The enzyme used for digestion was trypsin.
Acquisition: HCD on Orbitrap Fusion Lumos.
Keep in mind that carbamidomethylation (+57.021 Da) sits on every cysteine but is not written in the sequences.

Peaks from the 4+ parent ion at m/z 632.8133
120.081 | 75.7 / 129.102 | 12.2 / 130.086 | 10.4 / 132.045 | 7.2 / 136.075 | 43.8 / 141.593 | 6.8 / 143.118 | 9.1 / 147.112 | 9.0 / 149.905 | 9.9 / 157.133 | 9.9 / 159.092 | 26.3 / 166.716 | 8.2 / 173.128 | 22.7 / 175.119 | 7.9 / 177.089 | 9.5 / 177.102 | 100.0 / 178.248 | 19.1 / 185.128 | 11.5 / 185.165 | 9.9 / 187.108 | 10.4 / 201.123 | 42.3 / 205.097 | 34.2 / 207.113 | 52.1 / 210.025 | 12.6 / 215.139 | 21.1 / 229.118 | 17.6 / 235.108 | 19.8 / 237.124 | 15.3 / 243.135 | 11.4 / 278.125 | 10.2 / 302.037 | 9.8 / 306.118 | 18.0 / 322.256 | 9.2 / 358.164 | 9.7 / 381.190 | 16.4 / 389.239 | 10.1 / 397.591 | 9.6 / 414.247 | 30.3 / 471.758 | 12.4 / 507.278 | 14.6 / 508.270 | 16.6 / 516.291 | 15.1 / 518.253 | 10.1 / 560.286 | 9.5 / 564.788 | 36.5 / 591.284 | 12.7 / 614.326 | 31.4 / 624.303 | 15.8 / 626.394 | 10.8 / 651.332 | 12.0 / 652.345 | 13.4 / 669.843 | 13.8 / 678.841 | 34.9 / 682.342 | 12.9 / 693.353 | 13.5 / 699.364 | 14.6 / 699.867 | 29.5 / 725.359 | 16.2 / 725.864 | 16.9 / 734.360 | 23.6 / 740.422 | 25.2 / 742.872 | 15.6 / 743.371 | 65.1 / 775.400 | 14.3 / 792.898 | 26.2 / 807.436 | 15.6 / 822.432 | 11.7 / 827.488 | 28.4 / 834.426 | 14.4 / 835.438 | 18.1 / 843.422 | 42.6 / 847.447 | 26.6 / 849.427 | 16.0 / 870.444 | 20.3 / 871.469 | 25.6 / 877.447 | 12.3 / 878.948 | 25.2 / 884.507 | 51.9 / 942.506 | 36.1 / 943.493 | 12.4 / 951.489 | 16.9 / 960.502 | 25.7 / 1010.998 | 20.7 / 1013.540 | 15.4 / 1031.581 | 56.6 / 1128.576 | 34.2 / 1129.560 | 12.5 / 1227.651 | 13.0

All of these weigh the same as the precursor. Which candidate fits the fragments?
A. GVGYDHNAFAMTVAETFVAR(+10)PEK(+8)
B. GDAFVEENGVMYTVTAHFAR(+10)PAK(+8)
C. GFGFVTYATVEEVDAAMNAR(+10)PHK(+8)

C. How many b and y ions match? 0 for A, 0 for B and 20 for C.

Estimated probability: 99%
Peak annotations:
- immonium F, 120.081
- immonium Y, 136.075
- int(VT-CO), 173.128
- a_2, 177.102
- int(VT), 201.123
- b_2, 205.097
- int(YA-CO), 207.113
- int(VE), 229.118
- int(YA), 235.108
- int(VEE), 358.164
- y_3, 389.239
- y_8++, 471.758
- y_9++, 507.278
- y_10++, 564.788
- b_6-H2O, 591.284
- y_11++, 614.326
- y_5, 626.394
- y_12-H2O++, 669.843
- y_12++, 678.841
- y_13-H2O++, 734.360
- y_6, 740.422
- y_13++, 743.371
- y_21+++, 775.400
- y_14++, 792.898
- y_15-H2O++, 834.426
- y_15++, 843.422
- y_16-NH3++, 870.444
- y_7, 871.469
- y_16++, 878.948
- y_8, 942.506
- y_18++, 1010.998
- y_9, 1013.540
- y_10, 1128.576
- y_11, 1227.651